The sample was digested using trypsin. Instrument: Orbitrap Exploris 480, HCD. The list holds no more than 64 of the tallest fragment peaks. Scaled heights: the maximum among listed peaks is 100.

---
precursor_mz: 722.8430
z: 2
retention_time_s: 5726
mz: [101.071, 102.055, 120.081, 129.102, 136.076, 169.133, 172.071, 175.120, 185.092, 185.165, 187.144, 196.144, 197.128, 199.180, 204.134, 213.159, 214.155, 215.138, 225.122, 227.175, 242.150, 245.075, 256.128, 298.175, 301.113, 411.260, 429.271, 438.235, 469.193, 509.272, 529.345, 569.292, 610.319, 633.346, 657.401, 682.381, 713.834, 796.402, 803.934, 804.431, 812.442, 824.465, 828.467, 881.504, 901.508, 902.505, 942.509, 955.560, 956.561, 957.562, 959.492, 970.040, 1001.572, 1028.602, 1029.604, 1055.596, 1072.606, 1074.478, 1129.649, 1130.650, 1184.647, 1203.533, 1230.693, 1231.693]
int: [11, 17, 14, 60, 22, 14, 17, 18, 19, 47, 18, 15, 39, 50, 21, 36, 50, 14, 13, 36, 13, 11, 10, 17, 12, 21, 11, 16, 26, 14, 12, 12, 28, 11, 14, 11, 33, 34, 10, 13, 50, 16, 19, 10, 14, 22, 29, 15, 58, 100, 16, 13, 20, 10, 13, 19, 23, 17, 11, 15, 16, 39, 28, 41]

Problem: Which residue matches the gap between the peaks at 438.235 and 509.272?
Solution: The spacing of 71.037 matches alanine (A), whose residue mass is 71.037.

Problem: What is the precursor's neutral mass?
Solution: From (m/z − 1.00728) × 2 we get 1443.671 Da.

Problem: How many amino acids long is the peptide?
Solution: 12 amino acid residues.

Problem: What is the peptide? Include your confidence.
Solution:
1) QIEDYWTASFKG (prob. 0.99)

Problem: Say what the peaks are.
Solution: 101.07 is a1, 102.06 is E immonium, 120.08 is F immonium, 136.08 is Y immonium, 204.13 is y2, 214.16 is a2, 225.12 is b2-NH3, 242.15 is b2, 438.24 is y4, 469.19 is b4-NH3, 509.27 is y5, 610.32 is y6, 713.83 is precursor-H2O 2+, 796.40 is y7, 1203.53 is y10
Further peaks fit a co-eluting peptide: ILTTLPVDKEINGNGAGIAIR (3+, m/z 722.41): 175.12 is y1, 227.18 is b2, 429.27 is b4, 529.35 is y5, 657.40 is y7, 828.47 is y9, 942.51 is y10, 1055.60 is y11